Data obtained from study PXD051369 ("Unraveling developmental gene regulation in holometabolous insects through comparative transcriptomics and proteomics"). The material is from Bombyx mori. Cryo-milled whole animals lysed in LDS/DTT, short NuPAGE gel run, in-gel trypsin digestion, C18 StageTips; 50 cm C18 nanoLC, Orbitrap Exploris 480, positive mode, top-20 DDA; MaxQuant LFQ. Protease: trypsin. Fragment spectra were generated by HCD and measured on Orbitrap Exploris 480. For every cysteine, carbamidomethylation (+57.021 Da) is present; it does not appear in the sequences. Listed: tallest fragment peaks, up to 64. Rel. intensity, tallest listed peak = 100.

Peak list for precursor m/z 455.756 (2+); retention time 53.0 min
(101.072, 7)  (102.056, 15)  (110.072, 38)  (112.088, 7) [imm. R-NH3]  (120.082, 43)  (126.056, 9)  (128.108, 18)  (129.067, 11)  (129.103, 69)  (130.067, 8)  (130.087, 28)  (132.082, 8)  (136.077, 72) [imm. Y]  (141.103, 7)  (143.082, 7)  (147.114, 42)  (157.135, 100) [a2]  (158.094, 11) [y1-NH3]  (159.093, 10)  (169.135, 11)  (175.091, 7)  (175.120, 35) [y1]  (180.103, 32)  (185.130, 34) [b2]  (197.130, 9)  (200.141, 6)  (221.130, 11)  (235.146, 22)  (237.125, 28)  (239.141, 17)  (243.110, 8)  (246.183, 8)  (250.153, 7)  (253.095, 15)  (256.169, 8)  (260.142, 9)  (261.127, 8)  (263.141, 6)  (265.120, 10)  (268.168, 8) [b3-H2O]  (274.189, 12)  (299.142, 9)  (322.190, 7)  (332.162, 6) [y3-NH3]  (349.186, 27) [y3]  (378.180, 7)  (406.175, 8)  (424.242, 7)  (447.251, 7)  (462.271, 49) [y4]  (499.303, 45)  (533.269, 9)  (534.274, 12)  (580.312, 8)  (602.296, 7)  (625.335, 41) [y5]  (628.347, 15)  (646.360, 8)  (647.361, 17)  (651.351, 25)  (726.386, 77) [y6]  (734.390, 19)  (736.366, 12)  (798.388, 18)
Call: ALTYLSSR
Est. probability: 0.99
Modified residues: none | Calculated monoisotopic mass: 909.4920 Da | Bonds covered: 5 of 7 | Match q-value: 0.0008 | Measured neutral mass: 909.497 Da